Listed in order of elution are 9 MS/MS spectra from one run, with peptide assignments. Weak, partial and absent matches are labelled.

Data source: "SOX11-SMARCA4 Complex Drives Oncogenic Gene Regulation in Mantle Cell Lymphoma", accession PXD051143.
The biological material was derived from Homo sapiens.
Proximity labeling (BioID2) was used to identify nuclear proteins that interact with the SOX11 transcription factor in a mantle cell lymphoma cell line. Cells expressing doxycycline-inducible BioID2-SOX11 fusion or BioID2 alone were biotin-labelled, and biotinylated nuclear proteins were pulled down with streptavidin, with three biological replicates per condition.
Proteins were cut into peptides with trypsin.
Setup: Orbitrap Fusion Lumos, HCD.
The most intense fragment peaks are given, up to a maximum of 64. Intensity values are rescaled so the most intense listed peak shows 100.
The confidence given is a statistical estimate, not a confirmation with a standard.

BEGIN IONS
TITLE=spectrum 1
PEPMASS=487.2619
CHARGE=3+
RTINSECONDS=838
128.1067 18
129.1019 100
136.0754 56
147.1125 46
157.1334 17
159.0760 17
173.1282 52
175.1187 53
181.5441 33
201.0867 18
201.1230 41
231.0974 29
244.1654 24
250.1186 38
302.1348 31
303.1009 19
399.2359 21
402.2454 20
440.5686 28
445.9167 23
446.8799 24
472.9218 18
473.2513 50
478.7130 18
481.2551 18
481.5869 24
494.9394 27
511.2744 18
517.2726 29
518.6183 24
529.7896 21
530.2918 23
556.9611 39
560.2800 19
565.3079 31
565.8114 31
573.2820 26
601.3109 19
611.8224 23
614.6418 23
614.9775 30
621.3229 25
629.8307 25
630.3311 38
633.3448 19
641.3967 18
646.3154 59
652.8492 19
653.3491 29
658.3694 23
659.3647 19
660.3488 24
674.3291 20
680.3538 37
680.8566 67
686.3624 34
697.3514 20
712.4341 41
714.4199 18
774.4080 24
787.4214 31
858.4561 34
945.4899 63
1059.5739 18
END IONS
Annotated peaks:
y1 +K: 147.1125
y6: 787.4214
y7 +A: 858.4561
y8 +S: 945.4899
y8++: 473.2513
y9++ +L: 529.7896
y10++ +A: 565.3079
y11++ +E: 629.8307
y12++ +T: 680.3538
b2 +VT: 201.1230
y1-H2O: 129.1019
a2: 173.1282
precursor-NH3+++: 481.2551
TEA internal: 302.1348
precursor-NH3+++ M+1: 481.5869
y9++ M+1: 530.2918
y10++ M+1: 565.8114
y11++ M+1: 630.3311
y12++ M+1: 680.8566
Sequence: VTEALSANFNHKK selected as M+1, probability 99%
Elemental formula: C64H103N19O20 | Share of listed intensity explained: 40% | Source protein: Lysine-specific demethylase 5A (KDM5A, P29375) | Order not shown by the fragments: N8-K12

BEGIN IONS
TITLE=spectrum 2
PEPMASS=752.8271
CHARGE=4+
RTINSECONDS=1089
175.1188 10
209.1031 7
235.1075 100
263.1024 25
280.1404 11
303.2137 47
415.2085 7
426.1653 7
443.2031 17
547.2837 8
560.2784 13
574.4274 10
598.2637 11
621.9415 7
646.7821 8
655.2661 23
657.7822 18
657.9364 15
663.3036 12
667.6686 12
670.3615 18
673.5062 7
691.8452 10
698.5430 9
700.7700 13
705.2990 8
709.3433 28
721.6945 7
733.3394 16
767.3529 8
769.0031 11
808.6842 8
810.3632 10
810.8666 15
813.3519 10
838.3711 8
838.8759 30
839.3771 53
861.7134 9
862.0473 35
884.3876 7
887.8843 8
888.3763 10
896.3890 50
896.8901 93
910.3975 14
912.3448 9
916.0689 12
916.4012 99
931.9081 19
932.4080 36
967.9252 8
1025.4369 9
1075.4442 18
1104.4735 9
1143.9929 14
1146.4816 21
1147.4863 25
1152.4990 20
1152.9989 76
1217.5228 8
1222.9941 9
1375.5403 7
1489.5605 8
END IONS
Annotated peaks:
y1 +R: 175.1188
y2 +K: 303.2137
y4 +ED: 547.2837
y6 +AD: 733.3394
y14++: 810.3632
y15++ +G: 838.8759
y16++ +N[Deamidated]: 896.3890
y17++ +A: 931.9081
y22++: 1152.4990
y25+++ +AAH: 861.7134
y26+++ +Y: 916.0689
b2 +DF: 263.1024
b3 +Y: 426.1653
b6 +AAH: 705.2990
b10: 1075.4442
b11 +A: 1146.4816
b12 +A: 1217.5228
y16-NH3++: 887.8843
y22-NH3++: 1143.9929
b24-NH3++: 1222.9941
a2: 235.1075
AAH internal: 280.1404
YAAH internal: 443.2031
y14++ M+1: 810.8666
y15++ M+1: 839.3771
y16++ M+1: 896.8901
y17++ M+1: 932.4080
b11 M+1: 1147.4863
Sequence: DFYAAHPSADAAN[Deamidated]GSNEDRGEVADEDKR, probability 75% / DFYAAHPSADAANGSN[Deamidated]EDRGEVADEDKR, probability 15%
Too few site-determining ions to place the modification firmly.
Source protein: Polycomb complex protein BMI-1 (BMI1, P35226)

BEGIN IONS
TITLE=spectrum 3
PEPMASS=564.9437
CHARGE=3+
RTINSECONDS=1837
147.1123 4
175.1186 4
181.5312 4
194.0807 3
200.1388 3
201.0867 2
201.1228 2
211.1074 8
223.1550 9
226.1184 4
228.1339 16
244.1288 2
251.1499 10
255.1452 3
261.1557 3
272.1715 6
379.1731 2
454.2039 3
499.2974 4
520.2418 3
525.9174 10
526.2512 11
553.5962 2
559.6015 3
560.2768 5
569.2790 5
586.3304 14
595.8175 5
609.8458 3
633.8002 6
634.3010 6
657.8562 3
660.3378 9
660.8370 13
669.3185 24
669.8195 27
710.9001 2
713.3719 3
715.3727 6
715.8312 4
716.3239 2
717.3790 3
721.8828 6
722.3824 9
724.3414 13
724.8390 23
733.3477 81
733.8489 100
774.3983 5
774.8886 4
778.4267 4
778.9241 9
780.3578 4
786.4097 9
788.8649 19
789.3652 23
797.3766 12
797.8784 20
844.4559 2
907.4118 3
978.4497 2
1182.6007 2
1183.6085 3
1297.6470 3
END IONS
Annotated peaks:
y1 +R: 175.1186
y2 +P: 272.1715
y4 +NL: 499.2974
y5 +S: 586.3304
y6 +E: 715.3727
y7 +A: 786.4097
y10++ +SLE[Cation:Na]: 569.2790
y11++ +E: 633.8002
y12++ +A: 669.3185
y13++ +Q: 733.3477
y14++ +Q: 797.3766
b2 +VQ: 228.1339
b8: 907.4118
b9 +A: 978.4497
y2-NH3: 255.1452
y10-H2O++: 560.2768
y13-H2O++: 724.3414
y13-NH3++: 724.8390
y14-NH3++: 788.8649
b2-NH3: 211.1074
a2: 200.1388
AE internal: 201.0867
SL internal: 201.1228
y11++ M+1: 634.3010
y12++ M+1: 669.8195
y13++ M+1: 733.8489
y14-NH3++ M+1: 789.3652
y14++ M+1: 797.8784
Sequence: VQQAESLEAESNLPR, carrying a sodium ion in place of a proton (+21.982 Da) at an undetermined site, probability 90%
Source protein: Transcription factor SOX-11 (SOX11, P35716)

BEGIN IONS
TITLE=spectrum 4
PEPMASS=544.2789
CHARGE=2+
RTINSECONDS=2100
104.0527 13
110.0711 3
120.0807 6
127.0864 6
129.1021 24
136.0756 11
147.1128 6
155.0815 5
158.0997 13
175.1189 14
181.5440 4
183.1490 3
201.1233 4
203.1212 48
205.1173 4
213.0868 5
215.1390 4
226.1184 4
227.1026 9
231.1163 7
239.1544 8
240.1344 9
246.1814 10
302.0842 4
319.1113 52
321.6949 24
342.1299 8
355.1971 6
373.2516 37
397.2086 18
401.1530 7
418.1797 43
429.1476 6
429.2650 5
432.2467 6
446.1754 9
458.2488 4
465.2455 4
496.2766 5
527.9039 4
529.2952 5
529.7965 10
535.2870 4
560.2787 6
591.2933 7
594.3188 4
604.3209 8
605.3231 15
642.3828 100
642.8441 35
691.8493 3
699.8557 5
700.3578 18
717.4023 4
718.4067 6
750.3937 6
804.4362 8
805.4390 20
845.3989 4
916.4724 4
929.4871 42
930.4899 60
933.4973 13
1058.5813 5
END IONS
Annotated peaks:
y1 +R: 175.1189
y5: 604.3209
y6 +L: 717.4023
y7 +S: 804.4362
b2 +GP: 155.0815
a2: 127.0864
immonium F: 120.0807
Sequence: GPQ[Deamidated]SLFNAPR, probability 35%

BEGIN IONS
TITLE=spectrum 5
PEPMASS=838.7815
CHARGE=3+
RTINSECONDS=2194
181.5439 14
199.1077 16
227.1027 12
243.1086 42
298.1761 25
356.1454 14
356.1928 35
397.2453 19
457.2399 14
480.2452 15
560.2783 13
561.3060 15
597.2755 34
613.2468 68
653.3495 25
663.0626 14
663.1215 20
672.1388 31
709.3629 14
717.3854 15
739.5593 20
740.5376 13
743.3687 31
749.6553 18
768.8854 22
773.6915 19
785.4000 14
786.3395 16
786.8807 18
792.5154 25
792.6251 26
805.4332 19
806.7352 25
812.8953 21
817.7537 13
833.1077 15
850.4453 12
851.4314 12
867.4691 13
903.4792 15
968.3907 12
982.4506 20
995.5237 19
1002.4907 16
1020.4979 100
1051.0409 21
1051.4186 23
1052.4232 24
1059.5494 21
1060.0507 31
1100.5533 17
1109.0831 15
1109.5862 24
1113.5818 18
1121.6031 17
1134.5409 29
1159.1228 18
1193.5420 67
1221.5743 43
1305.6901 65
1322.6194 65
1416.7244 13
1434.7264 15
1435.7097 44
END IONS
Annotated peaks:
y7: 717.3854
y11: 1121.6031
y11++: 561.3060
y13 +PS: 1305.6901
y13++: 653.3495
y14 +Q[Deamidated]: 1434.7264
y17++ +SIV: 867.4691
y20++ +NAA: 995.5237
y21++ +Q: 1059.5494
y22++ +V: 1109.0831
b2 +TP: 199.1077
b3 +V: 298.1761
b4 +V: 397.2453
y14-H2O: 1416.7244
y14-NH3++: 709.3629
y21-NH3++: 1051.0409
b9-H2O: 850.4453
b9-NH3: 851.4314
precursor-NH3+++: 833.1077
y21++ M+1: 1060.0507
y22++ M+1: 1109.5862
Sequence: TPVVQNAASIVQ[Deamidated]PSPAHVGQQGLSK, probability 80% / TPVVQN[Deamidated]AASIVQPSPAHVGQQGLSK, probability 5%
Too few site-determining ions to place the modification firmly.
Source protein: Transcriptional repressor p66-beta (GATAD2B, Q8WXI9)

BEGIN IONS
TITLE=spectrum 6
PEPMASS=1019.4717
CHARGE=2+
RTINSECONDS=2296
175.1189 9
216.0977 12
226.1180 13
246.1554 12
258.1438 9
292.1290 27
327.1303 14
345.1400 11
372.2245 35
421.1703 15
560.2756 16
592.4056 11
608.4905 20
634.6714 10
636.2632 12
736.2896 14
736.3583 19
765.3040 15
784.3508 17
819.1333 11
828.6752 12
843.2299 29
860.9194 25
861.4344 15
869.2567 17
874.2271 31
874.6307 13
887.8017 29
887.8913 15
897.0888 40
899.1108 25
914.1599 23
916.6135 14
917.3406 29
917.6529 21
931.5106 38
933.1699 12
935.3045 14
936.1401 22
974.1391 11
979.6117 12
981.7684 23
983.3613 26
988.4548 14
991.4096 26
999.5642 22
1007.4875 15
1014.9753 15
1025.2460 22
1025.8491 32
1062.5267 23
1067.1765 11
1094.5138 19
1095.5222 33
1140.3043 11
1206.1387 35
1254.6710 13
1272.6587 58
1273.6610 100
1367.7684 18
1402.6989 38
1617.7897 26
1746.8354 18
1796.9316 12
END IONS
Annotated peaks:
y3 +PQK: 372.2245
y11: 1273.6610
y12 +E: 1402.6989
y14 +SQ: 1617.7897
y15 +E: 1746.8354
b2 +YQ: 292.1290
b3 +E: 421.1703
b5 +SQ: 636.2632
b6 +E: 765.3040
y2-NH3: 258.1438
QES-H2O internal: 327.1303
QES internal: 345.1400
Sequence: YQESQEPLNEVN[Deamidated]SFPQK, probability 15% / YQESQEPLN[Deamidated]EVNSFPQK, probability 15%
Too few site-determining ions to place the modification firmly.

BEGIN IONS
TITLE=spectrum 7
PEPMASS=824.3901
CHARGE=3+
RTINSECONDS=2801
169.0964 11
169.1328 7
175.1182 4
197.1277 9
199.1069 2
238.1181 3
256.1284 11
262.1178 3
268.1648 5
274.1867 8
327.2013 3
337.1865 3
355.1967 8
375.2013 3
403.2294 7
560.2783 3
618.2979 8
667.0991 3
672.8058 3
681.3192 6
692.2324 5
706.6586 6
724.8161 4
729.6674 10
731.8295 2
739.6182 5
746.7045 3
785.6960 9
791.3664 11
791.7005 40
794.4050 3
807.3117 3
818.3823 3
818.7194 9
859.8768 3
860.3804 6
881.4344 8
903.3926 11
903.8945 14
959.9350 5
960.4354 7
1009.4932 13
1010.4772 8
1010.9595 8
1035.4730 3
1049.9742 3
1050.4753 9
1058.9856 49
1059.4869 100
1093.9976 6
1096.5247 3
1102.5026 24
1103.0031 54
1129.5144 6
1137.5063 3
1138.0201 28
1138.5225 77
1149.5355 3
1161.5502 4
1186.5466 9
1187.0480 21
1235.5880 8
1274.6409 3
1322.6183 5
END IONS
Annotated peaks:
y1 +R: 175.1182
y2 +V: 274.1867
y3 +E: 403.2294
y5 +YD: 681.3192
y6 +L: 794.4050
y7 +S: 881.4344
y9 +GA: 1009.4932
y11 +PE: 1235.5880
y11++: 618.2979
y12 +S: 1322.6183
y16++: 859.8768
y17++ +S: 903.3926
y18++ +L: 959.9350
y20++ +PT: 1058.9856
y21++ +S: 1102.5026
y22++ +A: 1138.0201
y23++ +P: 1186.5466
y23+++: 791.3664
b2 +VP: 197.1277
b3 +A: 268.1648
b4 +S: 355.1967
b12: 1149.5355
y20-H2O++: 1049.9742
y20-NH3++: 1050.4753
y22-NH3++: 1129.5144
b4-H2O: 337.1865
a2: 169.1328
a4: 327.2013
precursor-H2O+++: 818.3823
precursor-NH3+++: 818.7194
PA internal: 169.0964
PT internal: 199.1069
PAS-H2O internal: 238.1181
PAS internal: 256.1284
y16++ M+1: 860.3804
y17++ M+1: 903.8945
y18++ M+1: 960.4354
y20++ M+1: 1059.4869
y21++ M+1: 1103.0031
y23++ M+1: 1187.0480
Sequence: VPASPTLSSSAESPEGASLYDEVR plus a sodium ion in place of a proton (+21.982 Da), site not determined, probability 90%
Source protein: Transcription factor SOX-11 (SOX11, P35716)

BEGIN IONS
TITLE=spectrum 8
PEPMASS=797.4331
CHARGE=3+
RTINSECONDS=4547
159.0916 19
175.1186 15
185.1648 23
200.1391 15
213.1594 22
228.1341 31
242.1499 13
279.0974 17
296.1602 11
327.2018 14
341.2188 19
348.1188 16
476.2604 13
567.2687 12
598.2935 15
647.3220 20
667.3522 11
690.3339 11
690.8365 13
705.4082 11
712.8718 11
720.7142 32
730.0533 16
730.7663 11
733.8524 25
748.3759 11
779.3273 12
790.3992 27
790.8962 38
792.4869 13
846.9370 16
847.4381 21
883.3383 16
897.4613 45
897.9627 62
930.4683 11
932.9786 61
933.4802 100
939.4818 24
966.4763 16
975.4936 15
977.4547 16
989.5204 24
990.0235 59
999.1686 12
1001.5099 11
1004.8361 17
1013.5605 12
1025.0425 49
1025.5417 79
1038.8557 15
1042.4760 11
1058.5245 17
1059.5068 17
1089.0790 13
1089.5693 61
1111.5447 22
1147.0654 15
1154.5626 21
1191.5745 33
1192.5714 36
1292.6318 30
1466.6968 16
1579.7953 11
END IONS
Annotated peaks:
y1 +R: 175.1186
y9: 1001.5099
y10 +G: 1058.5245
y11++ +H: 598.2935
y12 +P: 1292.6318
y13++ +S: 690.3339
y14 +S: 1466.6968
y14++: 733.8524
y15 +L: 1579.7953
y15++: 790.3992
y16++ +L: 846.9370
y17++ +T: 897.4613
y18++ +A: 932.9786
y19++ +L: 989.5204
y20++ +A: 1025.0425
y21++ +Q: 1089.0790
b2 +VL: 213.1594
b3 +Q: 341.2188
a2: 185.1648
GAL internal: 242.1499
y13++ M+1: 690.8365
y15++ M+1: 790.8962
y16++ M+1: 847.4381
y17++ M+1: 897.9627
y18++ M+1: 933.4802
y19++ M+1: 990.0235
y20++ M+1: 1025.5417
Sequence: VLQALATLLSSPHGGALVMSMHR selected as M+1, probability 99%
Elemental formula: C104H177N31O29S2 | Share of listed intensity explained: 56% | Source protein: Integrator complex subunit 1 (INTS1, Q8N201) | Order not shown by the fragments: V1-L2, G15-H22

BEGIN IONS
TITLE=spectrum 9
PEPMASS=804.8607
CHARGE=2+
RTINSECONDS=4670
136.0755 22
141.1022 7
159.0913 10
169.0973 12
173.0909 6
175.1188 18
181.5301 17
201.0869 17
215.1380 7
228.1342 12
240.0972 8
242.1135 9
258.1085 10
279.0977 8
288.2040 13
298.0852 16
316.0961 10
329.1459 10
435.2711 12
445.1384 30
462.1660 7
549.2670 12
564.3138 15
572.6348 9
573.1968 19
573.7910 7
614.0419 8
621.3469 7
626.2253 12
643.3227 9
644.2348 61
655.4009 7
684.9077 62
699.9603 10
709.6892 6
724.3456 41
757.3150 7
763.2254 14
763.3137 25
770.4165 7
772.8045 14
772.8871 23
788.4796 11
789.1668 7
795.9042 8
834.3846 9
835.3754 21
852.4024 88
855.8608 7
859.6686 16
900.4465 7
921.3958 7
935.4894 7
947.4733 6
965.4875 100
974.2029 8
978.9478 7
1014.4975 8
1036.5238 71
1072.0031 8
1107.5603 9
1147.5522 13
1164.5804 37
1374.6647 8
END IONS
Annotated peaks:
y1 +R: 175.1188
y2 +L: 288.2040
y3 +F: 435.2711
y4 +E: 564.3138
y5 +C[Carbamidomethyl]: 724.3456
y6 +Q: 852.4024
y7 +L: 965.4875
y8 +A: 1036.5238
y9 +Q: 1164.5804
b3 +C[Pyro-carbamidomethyl]TA: 316.0961
b4 +E: 445.1384
b5 +Q: 573.1968
b6 +A: 644.2348
b7 +L: 757.3150
y6-H2O: 834.3846
y6-NH3: 835.3754
y7-H2O: 947.4733
y9-NH3: 1147.5522
y9-H2O++: 573.7910
b3-H2O: 298.0852
b6-H2O: 626.2253
TA internal: 173.0909
AE internal: 201.0869
EQ-H2O internal: 240.0972
EQ internal: 258.1085
AEQ internal: 329.1459
Sequence: C[Pyro-carbamidomethyl]TAEQALQC[Carbamidomethyl]EFLR, probability 70%